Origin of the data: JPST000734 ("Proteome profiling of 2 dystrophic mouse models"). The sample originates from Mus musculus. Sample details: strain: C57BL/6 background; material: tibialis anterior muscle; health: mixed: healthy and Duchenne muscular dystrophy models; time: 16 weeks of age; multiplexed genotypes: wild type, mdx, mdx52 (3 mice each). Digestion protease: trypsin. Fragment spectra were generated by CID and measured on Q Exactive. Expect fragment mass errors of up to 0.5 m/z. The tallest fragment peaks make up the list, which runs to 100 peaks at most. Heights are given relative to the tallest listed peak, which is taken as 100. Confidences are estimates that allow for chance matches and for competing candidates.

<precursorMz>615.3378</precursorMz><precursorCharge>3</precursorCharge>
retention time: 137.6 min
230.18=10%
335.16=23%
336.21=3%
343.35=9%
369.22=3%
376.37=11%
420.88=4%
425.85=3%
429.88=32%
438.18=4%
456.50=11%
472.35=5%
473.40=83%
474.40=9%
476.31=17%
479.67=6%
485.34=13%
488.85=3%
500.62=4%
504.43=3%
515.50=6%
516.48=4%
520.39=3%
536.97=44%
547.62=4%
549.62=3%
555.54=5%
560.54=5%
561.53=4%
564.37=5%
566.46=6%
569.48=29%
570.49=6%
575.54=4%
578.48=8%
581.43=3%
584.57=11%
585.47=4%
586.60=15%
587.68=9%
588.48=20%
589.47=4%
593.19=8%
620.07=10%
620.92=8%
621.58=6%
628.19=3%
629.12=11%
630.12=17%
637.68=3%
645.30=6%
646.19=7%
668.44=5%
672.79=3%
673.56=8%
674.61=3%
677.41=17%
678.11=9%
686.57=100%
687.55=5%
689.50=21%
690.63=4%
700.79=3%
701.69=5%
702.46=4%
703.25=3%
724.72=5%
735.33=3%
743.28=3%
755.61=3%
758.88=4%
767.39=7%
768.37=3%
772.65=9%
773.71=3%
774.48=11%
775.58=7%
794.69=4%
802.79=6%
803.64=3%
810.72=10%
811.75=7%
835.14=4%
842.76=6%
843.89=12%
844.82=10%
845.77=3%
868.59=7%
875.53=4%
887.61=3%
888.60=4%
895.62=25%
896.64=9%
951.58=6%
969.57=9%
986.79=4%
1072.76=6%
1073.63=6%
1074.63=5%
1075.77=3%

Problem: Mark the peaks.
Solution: y1 +K(+229.16) (376.37) | y2 +P (473.40) | y3 +D (588.48) | y4 +T (689.50) | y5 +W (875.53) | y6++ +T (488.85) | b4 (668.44) | b6 +SL (868.59) | b7 +T (969.57) | b7++ (485.34) | b9++ +WT (629.12) | b10++ +D (686.57) | b7-H2O++ (476.31) | b9-H2O++ (620.07) | b10-H2O++ (677.41) | b8-H2O++ or b3 (569.48) | y2 13C (474.40) | y3 13C (589.47) | y4 13C (690.63)

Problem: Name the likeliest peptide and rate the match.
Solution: (+229.16)-HDSVSLTWTDPK(+229.16)
Posterior probability: 99%